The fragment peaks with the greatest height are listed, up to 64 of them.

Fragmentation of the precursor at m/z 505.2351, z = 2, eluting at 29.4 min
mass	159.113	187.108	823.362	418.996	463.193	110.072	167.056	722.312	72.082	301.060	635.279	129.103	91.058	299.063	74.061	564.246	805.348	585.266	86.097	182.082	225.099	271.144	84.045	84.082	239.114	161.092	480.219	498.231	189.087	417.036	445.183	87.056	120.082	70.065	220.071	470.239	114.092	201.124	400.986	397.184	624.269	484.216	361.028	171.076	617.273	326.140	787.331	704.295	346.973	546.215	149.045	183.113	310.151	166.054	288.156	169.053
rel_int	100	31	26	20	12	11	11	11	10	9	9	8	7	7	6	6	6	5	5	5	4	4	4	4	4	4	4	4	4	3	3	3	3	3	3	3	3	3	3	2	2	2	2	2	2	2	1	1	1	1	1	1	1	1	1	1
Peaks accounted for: 182.082 [y1], 463.193 [y4], 564.246 [y5], 635.279 [y6], 722.312 [y7], 823.362 [y8], 187.108 [b2], 288.156 [b3], 445.183 [y4-H2O], 617.273 [y6-H2O], 704.295 [y7-H2O], 805.348 [y8-H2O], 159.113 [a2], 161.092 [int(TS-CO)], 171.076 [int(TS-H2O)], 183.113 [int(VT-H2O)], 189.087 [int(TS)], 201.124 [int(VT)], 225.099 [int(HS)], 239.114 [int(TH)], 310.151 [int(ATH)], 397.184 [int(SATH)], 72.082 [imm(V)], 74.061 [imm(T)], 110.072 [imm(H)]
Best hit: SVTSATHSGY
Probability correct: 99%
PTMs: none; Formula: C42H64N12O17; Share of listed intensity explained: 67%; Neutral mass: 1008.456 Da; Stretches of unproven order: S1-V2, H7-G9

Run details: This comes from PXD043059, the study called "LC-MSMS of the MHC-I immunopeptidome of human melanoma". Taxonomy: Homo sapiens. Sample details: extract: MHC class I immunoprecipitated peptides. Proteolytic digestion was not part of the sample preparation. The peptides were measured on orbitrap.